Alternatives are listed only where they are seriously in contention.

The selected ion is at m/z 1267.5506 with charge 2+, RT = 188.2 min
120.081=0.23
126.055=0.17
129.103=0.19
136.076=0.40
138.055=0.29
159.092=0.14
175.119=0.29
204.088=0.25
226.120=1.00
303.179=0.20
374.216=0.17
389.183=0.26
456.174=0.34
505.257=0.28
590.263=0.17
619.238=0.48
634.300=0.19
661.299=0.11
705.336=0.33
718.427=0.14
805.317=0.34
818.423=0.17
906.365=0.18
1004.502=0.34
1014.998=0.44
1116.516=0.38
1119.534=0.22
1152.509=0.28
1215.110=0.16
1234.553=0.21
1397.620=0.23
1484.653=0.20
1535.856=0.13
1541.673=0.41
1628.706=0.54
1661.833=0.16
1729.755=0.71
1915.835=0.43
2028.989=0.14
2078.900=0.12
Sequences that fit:
  DDPQYWTSGSYDDWLAEMAGAR [very strong, 99%]
Modified residues: none
Formula: C111H152N28O39S
Calculated mass: 2533.0492 Da
Precursor error: +14.8 ppm
Measured neutral mass: 2533.087 Da
Matched peaks:
m/z 226.120: internal PQ
m/z 1729.755: y16
m/z 1628.706: y15
m/z 619.238: b5
m/z 1915.835: y17
m/z 1541.673: y14
m/z 136.076: Imm-Y
m/z 456.174: b4
m/z 805.317: b6
m/z 1004.502: y9
m/z 705.336: y7
m/z 175.119: y1
m/z 505.257: y5
m/z 1152.509: y20(2+)
m/z 389.183: internal PQY
m/z 1397.620: y12
m/z 1119.534: y10
m/z 1234.553: y11
m/z 303.179: y3
m/z 1484.653: y13
m/z 634.300: y6
m/z 906.365: b7
m/z 818.423: y8
m/z 374.216: y4
m/z 159.092: Imm-W
m/z 2078.900: y18

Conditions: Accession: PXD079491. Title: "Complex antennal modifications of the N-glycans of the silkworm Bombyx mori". The sample comes from Bombyx mori. Silkworm proteins, HILIC-enriched and trypsin-digested in solution (or gel bands in-gel digested), run on an Ultimate 3000 nano-HPLC with PepMap precolumn and a Q Exactive HF by LC-MS/MS. Experimental condition: extract: HILIC glycopeptide enrichment, trypsin in-solution digest. The protein sample was treated with trypsin for digestion. Recorded with HCD fragmentation (instrument: Q Exactive HF).